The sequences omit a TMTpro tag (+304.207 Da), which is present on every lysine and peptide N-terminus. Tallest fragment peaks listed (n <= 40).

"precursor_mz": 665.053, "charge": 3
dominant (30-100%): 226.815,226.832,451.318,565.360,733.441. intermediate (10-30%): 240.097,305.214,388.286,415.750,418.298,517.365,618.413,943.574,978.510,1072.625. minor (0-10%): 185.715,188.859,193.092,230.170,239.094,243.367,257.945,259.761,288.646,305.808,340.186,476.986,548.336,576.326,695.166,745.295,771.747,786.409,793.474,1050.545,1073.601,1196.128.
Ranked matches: {"IVTDPLEQEVNK": "near certain, 99%"}
Modified residues: only the fixed ones
Elemental formula: C76[13C]14H151N17[15N]4O28
Monoisotopic mass: 1992.1389 Da
Cleavages seen: 9 of 11
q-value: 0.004
Observed mass: 1992.137 Da
Specificity: one end was not made by the enzyme
Stretches of unproven order: P5-L6, E9-V10
Assignments: 305.21 -> whole tag, 340.19 -> int PLE, 418.30 -> b1+, 451.32 -> y1+, 517.37 -> b2+, 548.34 -> y2-NH3+, 565.36 -> y2+, 618.41 -> b3+, 733.44 -> b4+, 793.47 -> y4+, 943.57 -> b6+, 1072.63 -> b7+

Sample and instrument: Proteolysis was carried out with trypsin. The instrument in this experiment was Orbitrap Fusion Lumos.